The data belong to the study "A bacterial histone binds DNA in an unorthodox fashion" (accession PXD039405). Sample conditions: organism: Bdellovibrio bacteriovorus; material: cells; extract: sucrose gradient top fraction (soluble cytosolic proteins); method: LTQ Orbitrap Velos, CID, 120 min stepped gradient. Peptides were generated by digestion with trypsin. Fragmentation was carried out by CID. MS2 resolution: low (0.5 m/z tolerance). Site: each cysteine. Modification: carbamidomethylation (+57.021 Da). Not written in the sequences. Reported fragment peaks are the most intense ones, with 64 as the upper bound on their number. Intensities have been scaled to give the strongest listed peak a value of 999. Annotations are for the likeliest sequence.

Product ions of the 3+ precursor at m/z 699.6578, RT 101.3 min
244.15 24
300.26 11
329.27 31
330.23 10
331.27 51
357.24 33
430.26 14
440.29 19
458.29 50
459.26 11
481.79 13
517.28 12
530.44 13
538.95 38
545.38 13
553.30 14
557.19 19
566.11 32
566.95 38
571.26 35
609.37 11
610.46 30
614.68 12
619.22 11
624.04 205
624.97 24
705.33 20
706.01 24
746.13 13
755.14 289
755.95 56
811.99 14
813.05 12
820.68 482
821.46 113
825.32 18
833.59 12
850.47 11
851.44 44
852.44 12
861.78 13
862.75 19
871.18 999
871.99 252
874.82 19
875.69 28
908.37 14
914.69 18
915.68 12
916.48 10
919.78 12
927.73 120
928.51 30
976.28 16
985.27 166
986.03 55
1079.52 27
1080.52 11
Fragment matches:
331.27 → y3
538.95 → y9++
624.04 → y11++
705.33 → y12++
755.14 → y13++
820.68 → y14++
871.18 → y15++
927.73 → y16++
985.27 → y17++
244.15 → b3
357.24 → b4
458.29 → b5
851.44 → b8
571.26 → b6-H2O
329.27 → a4
459.26 → b5 iso1
852.44 → b8 iso1
Possible identities:
1) GADITMVYGINHESYDPSK	50%
2) GADLTMVYGINHESYDPSK	50%
Mass alone cannot separate the I and L versions.